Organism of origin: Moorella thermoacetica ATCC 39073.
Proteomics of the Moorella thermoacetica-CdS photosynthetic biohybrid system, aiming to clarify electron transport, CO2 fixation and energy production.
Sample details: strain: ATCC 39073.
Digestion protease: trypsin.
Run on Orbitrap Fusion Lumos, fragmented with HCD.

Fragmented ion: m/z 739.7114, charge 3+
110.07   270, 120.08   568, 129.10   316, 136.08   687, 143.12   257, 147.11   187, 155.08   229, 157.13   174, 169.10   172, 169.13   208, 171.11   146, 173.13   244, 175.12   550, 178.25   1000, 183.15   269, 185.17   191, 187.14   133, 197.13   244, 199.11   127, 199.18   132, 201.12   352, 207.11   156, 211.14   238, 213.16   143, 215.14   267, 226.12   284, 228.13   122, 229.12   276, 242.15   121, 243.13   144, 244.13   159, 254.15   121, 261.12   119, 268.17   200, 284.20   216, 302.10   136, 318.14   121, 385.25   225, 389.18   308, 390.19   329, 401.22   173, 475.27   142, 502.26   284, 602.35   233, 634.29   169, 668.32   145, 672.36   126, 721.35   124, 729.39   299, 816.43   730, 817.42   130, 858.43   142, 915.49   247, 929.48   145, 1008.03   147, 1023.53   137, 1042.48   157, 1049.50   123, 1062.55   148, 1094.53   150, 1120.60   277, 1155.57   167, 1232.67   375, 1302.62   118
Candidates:
1) LDMAGFNHVGIFVSGGLTPER (prob. 99%)
Molecular formula: C99H153N27O29S
Error: +3.4 ppm
Precursor neutral mass: 2216.112 Da
Fragment ions:
mz,ion
110.07,immonium H
120.08,immonium F
175.12,y1
201.12,a2
226.12,internal VSG-H2O
228.13,internal GGL
229.12,b2
244.13,internal VSG
401.22,y3
502.26,y4
672.36,y6
729.39,y7
816.43,y8
858.43,b17²⁺
915.49,y9
929.48,y18²⁺
1042.48,b10
1062.55,y10
1155.57,b11
1232.67,y12
1302.62,b12